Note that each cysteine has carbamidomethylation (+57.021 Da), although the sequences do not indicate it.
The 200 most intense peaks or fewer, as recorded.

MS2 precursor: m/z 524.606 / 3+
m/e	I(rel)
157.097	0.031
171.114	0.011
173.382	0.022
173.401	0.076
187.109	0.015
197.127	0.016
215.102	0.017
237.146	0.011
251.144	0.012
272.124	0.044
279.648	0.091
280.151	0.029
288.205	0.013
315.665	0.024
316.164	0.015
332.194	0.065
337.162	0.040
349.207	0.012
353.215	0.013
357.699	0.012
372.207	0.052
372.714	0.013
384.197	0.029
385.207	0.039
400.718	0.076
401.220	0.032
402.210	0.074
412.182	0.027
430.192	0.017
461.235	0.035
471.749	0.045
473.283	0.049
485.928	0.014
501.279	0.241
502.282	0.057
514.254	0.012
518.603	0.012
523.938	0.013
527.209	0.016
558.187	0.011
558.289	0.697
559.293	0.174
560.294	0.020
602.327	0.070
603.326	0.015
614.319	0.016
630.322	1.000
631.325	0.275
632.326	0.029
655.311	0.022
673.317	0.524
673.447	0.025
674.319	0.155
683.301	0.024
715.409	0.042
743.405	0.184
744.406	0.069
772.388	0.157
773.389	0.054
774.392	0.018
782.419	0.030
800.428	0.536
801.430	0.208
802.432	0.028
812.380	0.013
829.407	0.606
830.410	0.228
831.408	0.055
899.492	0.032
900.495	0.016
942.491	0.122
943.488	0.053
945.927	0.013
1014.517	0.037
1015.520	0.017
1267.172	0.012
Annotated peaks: 630.322 -> b6; 558.289 -> y6; 829.407 -> y9; 800.428 -> b8; 673.317 -> y7; 631.325 -> b6 M+1; 501.279 -> b5; 830.410 -> y9 M+1; 801.430 -> b8 M+1; 743.405 -> b7; 559.293 -> y6 M+1; 772.388 -> y8; 674.319 -> y7 M+1; 942.491 -> y10; 279.648 -> y6^2; 400.718 -> b8^2; 402.210 -> b4; 602.327 -> a6; 744.406 -> b7 M+1; 332.194 -> y4; 502.282 -> b5 M+1; 831.408 -> y9 M+2; 773.389 -> y8 M+1; 943.488 -> y10 M+1; 372.207 -> b7^2; 473.283 -> a5; 471.749 -> y10^2; 272.124 -> GVD internal; 715.409 -> a7; 337.162 -> y7^2; 385.207 -> LGVD internal; 1014.517 -> b10; 461.235 -> y5; 401.220 -> b8^2 M+1; 899.492 -> b9; 157.097 -> GV internal; 782.419 -> b8-18; 632.326 -> b6 M+2; 280.151 -> y6^2 M+1; 384.197 -> b4-18; 802.432 -> b8 M+2; 412.182 -> PEGGA internal; 315.665 -> b6^2; 655.311 -> y7-18; 560.294 -> y6 M+2; 774.392 -> y8 M+2; 215.102 -> VD internal; 1015.520 -> b10 M+1; 900.495 -> b9 M+1; 316.164 -> b6^2 M+1; 187.109 -> SV internal; 603.326 -> a6 M+1; 812.380 -> y9-17; 518.603 -> prec-18^3; 251.144 -> b5^2; 171.114 -> LG internal
Rank 1: RASSVELGVDPEGGAK
Confidence: 99%
PTMs: none | Molecular formula: C65H110N20O25 | Calculated mass: 1570.7951 Da | Matched intensity: 95% | Backbone bonds with an ion: 9 of 15 | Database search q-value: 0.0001 | Species: Ferrimicrobium acidiphilum | Neutral mass: 1570.796 Da | Order not shown by the fragments: R1-S4, G13-K16

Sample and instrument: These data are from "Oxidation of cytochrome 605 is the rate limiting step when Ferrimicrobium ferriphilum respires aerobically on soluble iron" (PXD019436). The biological source of the sample is Ferrimicrobium acidiphilum DSM 19497. The sample: run type: fraction series; strain: DSM 19497; material: cells; fraction: basic reverse phase fraction 04. The digestion used trypsin. Recorded with HCD fragmentation (instrument: Orbitrap Fusion).